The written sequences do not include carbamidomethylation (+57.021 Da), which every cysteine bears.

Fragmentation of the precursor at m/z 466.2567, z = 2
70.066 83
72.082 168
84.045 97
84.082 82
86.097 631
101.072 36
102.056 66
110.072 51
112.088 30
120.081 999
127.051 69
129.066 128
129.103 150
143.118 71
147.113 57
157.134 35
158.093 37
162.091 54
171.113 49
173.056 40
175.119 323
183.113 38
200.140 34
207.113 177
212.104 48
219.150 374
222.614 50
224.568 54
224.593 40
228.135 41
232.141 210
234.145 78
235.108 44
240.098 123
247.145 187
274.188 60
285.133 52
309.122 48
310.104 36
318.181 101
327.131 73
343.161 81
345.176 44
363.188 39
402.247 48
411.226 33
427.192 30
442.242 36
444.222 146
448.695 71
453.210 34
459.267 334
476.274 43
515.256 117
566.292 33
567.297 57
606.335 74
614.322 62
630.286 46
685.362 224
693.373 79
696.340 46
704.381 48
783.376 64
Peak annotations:
mz,ion
175.12,y1 +R
232.14,y2 +G
444.22,y4 +PD
222.61,y4++
515.26,y5 +A
614.32,y6 +V
685.36,y7 +A
247.15,b2 +FV
318.18,b3 +A
158.09,y1-NH3
427.19,y4-NH3
219.15,a2
143.12,internal VA-CO
171.11,internal VA
173.06,internal DG
70.07,immonium P
72.08,immonium V
112.09,immonium R-NH3
120.08,immonium F
Leading candidate: FVAVAPDGR
How sure: 99%
Mass error: +7.0 ppm
Share of listed intensity explained: 48%
Cleavages seen: 6 of 8
Order not shown by the fragments: F1-V2, P6-D7

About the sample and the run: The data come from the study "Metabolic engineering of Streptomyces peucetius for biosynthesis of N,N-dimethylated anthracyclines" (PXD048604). The sample was taken from Streptomyces peucetius subsp. caesius. Enzyme used for proteolysis: trypsin. Mass spectrometer Q Exactive HF, fragmentation HCD.